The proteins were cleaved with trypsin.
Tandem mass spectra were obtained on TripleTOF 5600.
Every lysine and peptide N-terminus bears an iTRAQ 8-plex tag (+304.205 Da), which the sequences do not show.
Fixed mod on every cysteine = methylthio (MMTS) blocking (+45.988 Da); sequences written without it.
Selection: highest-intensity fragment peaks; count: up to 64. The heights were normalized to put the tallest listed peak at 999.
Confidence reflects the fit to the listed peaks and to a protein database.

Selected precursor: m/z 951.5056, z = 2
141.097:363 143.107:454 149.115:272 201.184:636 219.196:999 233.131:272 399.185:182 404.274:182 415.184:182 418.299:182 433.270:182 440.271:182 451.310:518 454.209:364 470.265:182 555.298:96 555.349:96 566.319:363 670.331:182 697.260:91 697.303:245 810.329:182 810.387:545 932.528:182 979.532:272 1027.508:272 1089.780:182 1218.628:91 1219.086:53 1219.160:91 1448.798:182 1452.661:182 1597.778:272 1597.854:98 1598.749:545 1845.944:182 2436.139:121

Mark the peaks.
y1 = 451.310; y5 = 979.532; y9 = 1448.798; b1 = 454.209; b3 = 697.303; b4 = 810.387

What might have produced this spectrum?
CNEIINWLDK
Posterior probability: 98%